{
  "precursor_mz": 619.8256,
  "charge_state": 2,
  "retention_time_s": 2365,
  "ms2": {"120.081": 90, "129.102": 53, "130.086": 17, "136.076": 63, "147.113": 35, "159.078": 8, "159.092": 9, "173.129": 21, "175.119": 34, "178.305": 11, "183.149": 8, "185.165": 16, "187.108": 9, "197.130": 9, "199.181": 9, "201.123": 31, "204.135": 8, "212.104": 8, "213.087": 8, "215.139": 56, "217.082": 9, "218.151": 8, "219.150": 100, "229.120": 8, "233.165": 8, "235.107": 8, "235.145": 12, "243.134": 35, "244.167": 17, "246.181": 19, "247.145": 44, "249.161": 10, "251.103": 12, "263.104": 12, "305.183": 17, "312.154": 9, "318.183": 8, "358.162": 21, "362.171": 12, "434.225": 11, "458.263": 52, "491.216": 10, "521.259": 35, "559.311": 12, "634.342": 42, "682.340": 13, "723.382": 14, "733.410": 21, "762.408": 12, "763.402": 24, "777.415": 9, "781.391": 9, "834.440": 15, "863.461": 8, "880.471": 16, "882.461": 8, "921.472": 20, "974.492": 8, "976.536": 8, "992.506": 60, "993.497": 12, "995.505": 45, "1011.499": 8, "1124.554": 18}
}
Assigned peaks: 120.081 [imm(F)], 129.102 [y1-H2O], 130.086 [y1-NH3], 147.113 [y1], 219.150 [a2], 246.181 [y2], 247.145 [b2], 312.154 [internal-PDV], 318.183 [b3], 458.263 [y4], 559.311 [y5], 763.402 [y7], 781.391 [b8], 834.440 [y8], 921.472 [y9], 974.492 [y10-H2O], 992.506 [y10]
Call: FVASAGFTPDVK
Estimated confidence: 0.99
Alternatives: none
Elemental formula: C58H87N13O17; Calculated mass: 1237.6343 Da; Error: +1.9 ppm; Intensity explained: 42%; Backbone bonds with an ion: 8 of 11

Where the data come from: Proteins were proteolysed with trypsin. Instrument for these spectra: Orbitrap Fusion Lumos.